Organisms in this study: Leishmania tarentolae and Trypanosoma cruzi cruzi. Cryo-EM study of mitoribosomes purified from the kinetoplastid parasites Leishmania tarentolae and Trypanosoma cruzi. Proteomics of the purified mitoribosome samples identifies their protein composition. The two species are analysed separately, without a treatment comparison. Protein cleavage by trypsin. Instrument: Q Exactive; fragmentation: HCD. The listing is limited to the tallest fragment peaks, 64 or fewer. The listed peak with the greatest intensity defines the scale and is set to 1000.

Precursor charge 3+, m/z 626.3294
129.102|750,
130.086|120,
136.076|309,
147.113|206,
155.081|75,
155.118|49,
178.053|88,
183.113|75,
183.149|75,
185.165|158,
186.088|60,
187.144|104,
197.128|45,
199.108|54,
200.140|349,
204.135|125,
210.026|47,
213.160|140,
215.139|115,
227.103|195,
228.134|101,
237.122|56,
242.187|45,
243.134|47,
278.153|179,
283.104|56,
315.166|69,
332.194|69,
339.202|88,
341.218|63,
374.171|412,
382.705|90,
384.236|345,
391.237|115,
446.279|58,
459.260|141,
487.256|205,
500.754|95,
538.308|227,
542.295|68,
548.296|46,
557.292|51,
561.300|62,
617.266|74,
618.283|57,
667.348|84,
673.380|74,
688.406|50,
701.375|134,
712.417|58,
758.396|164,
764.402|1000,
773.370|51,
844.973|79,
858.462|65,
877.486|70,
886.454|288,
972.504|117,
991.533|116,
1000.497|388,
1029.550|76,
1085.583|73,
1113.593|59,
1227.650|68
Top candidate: NLRPGYGQNLPEFIMK (very high, 99%)
PTMs: none | Error: -0.1 ppm | Matched intensity: 73% | Backbone bonds with an ion: 12 of 15 | Taxon: Leishmania tarentolae | Neutral mass: 1875.966 Da | Order not shown by the fragments: N1-L2, P4-G5, E12-F13
Fragment matches: {"y1-H2O": 129.10, "y1-NH3": 130.09, "Imm-Y": 136.08, "y1": 147.11, "internal PG": 155.08, "internal GQ": 186.09, "internal PE-CO": 199.11, "a2": 200.14, "internal PE": 227.10, "b2": 228.13, "y2": 278.15, "internal PEF": 374.17, "y6++": 382.71, "b3": 384.24, "y3": 391.24, "internal LPEF": 487.26, "b9++": 500.75, "b5": 538.31, "b10++": 557.29, "internal PGYGQN": 617.27, "y5": 667.35, "a6": 673.38, "b6": 701.38, "b7": 758.40, "y6": 764.40, "a8": 858.46, "y7": 877.49, "b8": 886.45, "a9": 972.50, "y8": 991.53, "b9": 1000.50}